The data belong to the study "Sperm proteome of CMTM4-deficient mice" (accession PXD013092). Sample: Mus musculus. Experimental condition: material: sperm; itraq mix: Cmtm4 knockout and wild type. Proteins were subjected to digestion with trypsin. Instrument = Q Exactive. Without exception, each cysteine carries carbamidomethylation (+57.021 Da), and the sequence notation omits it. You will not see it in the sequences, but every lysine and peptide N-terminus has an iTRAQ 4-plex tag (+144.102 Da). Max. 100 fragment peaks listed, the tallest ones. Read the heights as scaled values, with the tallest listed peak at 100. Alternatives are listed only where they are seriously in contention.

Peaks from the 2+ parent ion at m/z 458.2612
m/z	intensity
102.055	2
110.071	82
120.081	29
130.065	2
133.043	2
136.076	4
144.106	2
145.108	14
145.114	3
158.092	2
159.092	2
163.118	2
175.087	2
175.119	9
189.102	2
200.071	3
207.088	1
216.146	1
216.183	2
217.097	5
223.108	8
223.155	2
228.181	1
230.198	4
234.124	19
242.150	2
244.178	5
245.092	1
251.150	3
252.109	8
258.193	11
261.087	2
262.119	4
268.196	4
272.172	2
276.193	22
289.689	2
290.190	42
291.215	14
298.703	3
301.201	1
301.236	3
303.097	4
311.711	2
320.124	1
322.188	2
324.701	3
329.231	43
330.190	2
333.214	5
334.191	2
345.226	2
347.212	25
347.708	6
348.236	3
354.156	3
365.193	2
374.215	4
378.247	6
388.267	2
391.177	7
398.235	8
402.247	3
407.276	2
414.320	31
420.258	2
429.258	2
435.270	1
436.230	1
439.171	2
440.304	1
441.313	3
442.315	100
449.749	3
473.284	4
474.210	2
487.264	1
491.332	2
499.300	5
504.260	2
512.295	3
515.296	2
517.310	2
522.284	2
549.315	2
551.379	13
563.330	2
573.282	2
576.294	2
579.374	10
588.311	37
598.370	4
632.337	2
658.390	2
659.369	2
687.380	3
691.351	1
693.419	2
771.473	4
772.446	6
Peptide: LALHNFG
Probability correct: 0.70
Also possible: nothing close
Fragment matches: 223.108 [y2+], 474.210 [y4+], 258.193 [b1+], 329.231 [b2+], 442.315 [b3+], 579.374 [b4+], 290.190 [b4++], 693.419 [b5+], 347.212 [b5++], 320.124 [y3-NH3+], 230.198 [a1+], 301.236 [a2+], 414.320 [a3+], 551.379 [a4+], 449.749 [parent-NH3++], 223.155 [internal LH-CO], 234.124 [internal NF-CO], 251.150 [internal LH], 252.109 [internal HN], 262.119 [internal NF], 322.188 [internal ALH], 365.193 [internal LHN], 436.230 [internal ALHN], 110.071 [Imm-H], 120.081 [Imm-F], 145.108 [whole tag]